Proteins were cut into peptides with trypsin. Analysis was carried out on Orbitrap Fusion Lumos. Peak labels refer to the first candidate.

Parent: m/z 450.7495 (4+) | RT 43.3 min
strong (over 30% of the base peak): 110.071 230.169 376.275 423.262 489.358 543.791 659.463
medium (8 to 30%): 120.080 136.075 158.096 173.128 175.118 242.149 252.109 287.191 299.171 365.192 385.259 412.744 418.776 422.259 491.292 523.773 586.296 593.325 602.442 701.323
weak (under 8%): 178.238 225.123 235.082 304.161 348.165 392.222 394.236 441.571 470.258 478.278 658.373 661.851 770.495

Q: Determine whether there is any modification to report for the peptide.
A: Yes, it is modified: a TMT 6/10/11-plex tag on K11.

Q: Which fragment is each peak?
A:
mz,ion
110.071,H immonium
120.080,F immonium
136.075,Y immonium
175.118,y1
230.169,tag ion
235.082,b2-NH3
252.109,b2
348.165,b3-NH3
365.192,b3
412.744,y4²⁺
441.571,y8³⁺
470.258,y5²⁺
478.278,b4
543.791,y6²⁺
593.325,y7²⁺
661.851,y8²⁺

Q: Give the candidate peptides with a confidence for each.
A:
* NHLLHVFDEYK(tmt)R (confidence 0.99)

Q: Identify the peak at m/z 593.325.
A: m/z: 593.325 | Ion: y7²⁺ | Description: the last 7 residues (VFDEYKR), charge 2+

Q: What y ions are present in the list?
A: y1, y4, y5, y6, y7 and y8.

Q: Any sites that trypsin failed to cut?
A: 1 (after K11).

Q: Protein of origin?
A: Annexin (ANXA5, A0ABI7ZFW7), residues 224 to 235.